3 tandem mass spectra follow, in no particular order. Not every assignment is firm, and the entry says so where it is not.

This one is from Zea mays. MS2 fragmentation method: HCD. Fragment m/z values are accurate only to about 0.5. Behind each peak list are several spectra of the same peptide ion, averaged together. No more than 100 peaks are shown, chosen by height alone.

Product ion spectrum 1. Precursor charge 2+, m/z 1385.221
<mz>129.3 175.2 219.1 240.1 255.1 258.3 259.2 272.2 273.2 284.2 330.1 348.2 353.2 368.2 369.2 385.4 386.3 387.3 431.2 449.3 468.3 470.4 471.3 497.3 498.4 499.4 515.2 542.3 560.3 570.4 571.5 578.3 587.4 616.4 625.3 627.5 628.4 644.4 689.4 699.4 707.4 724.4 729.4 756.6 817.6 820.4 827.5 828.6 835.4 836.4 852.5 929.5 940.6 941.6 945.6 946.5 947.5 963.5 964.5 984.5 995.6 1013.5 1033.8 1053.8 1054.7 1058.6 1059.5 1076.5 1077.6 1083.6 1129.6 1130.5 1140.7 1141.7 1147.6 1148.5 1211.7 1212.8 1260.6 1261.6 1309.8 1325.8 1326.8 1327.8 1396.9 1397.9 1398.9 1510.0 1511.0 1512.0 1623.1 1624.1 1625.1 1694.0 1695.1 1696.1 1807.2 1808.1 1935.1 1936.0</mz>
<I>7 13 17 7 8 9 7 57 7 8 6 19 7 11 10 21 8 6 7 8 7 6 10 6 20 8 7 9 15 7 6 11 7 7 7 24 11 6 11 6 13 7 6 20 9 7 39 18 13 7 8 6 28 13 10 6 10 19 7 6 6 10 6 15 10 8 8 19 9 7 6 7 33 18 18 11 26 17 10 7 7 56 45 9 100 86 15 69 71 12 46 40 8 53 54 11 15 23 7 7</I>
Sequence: M[Oxidation]AETEEQQLALLANASLLAEELLPR (0.99)
Bond coverage: 23 of 24
Assigned peaks: 1396.9 y13, 1397.9 y13 iso1, 1511.0 y14 iso1, 1510.0 y14, 272.2 y2, 1325.8 y12, 1695.1 y16 iso1, 1694.0 y16, 1623.1 y15, 1326.8 y12 iso1, 1624.1 y15 iso1, 827.5 y7, 1140.7 y10, 940.6 y8, 1211.7 y11, 627.5 y5, 385.4 y3, 756.6 y6, 498.4 y4, 348.2 b3, 963.5 b8, 1076.5 b9, 828.6 y7 iso1, 1141.7 y10 iso1, 1147.6 b10, 219.1 b2, 1212.8 y11 iso1, 560.3 b5-H2O, 1053.8 y9, 1807.2 y17, 835.4 b7, 941.6 y8 iso1, 175.2 y1, 707.4 b6, 368.2 y3-NH3, 578.3 b5, 628.4 y5 iso1, 689.4 b6-H2O, 1148.5 b10 iso1, 1054.7 y9 iso1, 1260.6 b11, 945.6 b8-H2O, 1077.6 b9 iso1, 255.1 y2-NH3, 1058.6 b9-H2O, 449.3 b4, 499.4 y4 iso1, 386.3 y3 iso1, 1261.6 b11 iso1, 431.2 b4-H2O, 964.5 b8 iso1, 1935.1 y18, 1936.0 y18 iso1, 1130.5 b10-NH3, 836.4 b7 iso1, 1129.6 b10-H2O, 330.1 b3-H2O

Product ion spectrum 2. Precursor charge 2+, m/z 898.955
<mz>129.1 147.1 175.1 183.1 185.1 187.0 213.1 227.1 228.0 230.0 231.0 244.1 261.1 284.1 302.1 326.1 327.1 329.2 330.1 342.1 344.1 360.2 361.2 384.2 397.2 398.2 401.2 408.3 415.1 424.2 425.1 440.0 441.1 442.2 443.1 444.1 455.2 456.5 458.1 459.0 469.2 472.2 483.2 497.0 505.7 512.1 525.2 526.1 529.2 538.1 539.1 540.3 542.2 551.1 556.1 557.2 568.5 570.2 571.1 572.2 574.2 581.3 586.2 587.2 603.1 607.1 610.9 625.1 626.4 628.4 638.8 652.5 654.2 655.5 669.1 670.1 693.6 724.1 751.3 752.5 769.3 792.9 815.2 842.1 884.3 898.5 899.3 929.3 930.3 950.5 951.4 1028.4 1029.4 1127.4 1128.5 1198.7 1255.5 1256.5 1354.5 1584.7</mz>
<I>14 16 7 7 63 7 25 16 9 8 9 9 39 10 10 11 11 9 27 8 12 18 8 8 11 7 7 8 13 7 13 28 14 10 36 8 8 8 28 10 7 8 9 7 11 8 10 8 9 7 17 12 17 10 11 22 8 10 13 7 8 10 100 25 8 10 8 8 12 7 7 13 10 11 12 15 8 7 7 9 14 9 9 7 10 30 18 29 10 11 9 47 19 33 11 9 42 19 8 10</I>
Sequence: LVN[Deamidated]DVGAVVNNDPEVNK (0.99)
Bond coverage: 12 of 16
Assigned peaks: 586.2 y5, 185.1 a2, 1028.4 y9, 1255.5 y12, 261.1 y2, 443.1 b4, 1127.4 y10, 929.3 y8, 213.1 b2, 587.2 y5 iso1, 1256.5 y12 iso1, 1029.4 y9 iso1, 360.2 y3, 542.2 b5, 147.1 y1, 670.1 b7, 769.3 b8, 425.1 b4-H2O, 415.1 a4, 571.1 a6, 1128.5 y10 iso1, 930.3 y8 iso1, 581.3 b6-H2O, 1584.7 y15, 525.2 b5-NH3, 792.9 y15^2+, 1198.7 y11, 815.2 y7, 342.1 y3-H2O, 1354.5 y13, 444.1 b4 iso1, 751.3 b8-H2O, 628.4 y12^2+

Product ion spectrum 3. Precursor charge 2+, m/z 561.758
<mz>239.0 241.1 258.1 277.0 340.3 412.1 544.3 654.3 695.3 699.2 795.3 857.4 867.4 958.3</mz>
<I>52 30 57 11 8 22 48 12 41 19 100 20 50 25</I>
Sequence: QQATGETMEK (0.60); anything else (0.40)
Assigned peaks: 795.3 y7, 239.0 b2-H2O, 958.3 b9-H2O, 412.1 b4-NH3, 699.2 b7-NH3